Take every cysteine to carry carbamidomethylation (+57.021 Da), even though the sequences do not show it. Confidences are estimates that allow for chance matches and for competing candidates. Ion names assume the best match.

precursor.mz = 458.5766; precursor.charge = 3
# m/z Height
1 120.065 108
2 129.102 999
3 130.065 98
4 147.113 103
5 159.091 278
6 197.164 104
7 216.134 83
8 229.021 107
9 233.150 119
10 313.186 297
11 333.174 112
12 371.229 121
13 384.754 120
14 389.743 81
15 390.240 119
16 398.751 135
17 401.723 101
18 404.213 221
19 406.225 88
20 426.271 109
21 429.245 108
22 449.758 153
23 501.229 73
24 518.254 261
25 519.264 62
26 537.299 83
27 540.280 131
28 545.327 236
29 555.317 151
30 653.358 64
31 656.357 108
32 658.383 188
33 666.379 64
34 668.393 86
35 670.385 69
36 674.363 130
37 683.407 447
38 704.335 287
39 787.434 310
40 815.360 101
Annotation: b2++ (129.10) | y6 (704.34) | imm. W (159.09) | y5 (518.25) | y4 (404.21) | y3 (333.17) | b4 (429.25) | y1 (147.11) | y7-NH3 (815.36) | y5-NH3 (501.23) | b6 (670.39) | b6-NH3 (653.36)
Proposed peptide: KKGDLQWNAGEK 99%
Modifications: none
Chemical formula: C60H96N18O19
Theoretical neutral mass: 1372.7099 Da
Mass error: -1.4 ppm
Bond coverage: 7 of 11
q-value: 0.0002
Source protein: Clathrin coat assembly protein AP180 (SNAP91, O60641)
Position in protein: 776-787

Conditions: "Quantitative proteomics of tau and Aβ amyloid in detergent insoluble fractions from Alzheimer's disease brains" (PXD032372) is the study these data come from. This sample is of Homo sapiens origin. The sample: material: frontal cortex; clinical group: Alzheimer's disease. The sample was digested using Lys-N. Fragmentation: HCD; instrument: Orbitrap Eclipse.